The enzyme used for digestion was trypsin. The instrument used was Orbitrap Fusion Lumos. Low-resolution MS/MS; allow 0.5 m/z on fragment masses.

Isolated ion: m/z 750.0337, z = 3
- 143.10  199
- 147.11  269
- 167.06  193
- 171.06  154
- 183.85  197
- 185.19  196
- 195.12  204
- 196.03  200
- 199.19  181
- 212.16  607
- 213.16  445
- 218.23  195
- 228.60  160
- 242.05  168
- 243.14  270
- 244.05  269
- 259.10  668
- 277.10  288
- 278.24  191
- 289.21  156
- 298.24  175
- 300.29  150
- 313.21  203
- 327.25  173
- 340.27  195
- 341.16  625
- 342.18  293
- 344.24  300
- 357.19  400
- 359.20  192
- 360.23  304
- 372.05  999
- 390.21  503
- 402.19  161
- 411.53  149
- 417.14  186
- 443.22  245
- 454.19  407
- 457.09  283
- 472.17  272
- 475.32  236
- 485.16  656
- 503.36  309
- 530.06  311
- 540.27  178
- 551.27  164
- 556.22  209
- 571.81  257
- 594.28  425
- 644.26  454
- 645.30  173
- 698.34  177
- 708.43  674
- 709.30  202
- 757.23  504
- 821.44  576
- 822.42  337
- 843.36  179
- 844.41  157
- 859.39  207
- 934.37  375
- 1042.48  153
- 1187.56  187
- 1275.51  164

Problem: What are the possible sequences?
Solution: EM[Oxidation]LIADGIDPNELLNSM[Oxidation]AAAK
Confidence: very high

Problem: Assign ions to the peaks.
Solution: {"y1": 147.11, "y2": 218.23, "b2-H2O": 259.10, "b2": 277.10, "y3": 289.21, "y4": 360.23, "b3": 390.21, "a4": 475.32, "b4": 503.36, "b5-H2O": 556.22, "y6": 594.28, "y7": 708.43, "y7 isotope": 709.30, "y8": 821.44, "y8 isotope": 822.42, "b8": 859.39, "y9": 934.37, "b20-H2O^2": 1042.48}

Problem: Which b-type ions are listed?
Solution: b2, b3, b4 and b8.

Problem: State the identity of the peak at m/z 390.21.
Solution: m/z 390.21, ion b3, the first 3 residues (EML), charge 1+.

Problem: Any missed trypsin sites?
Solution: None.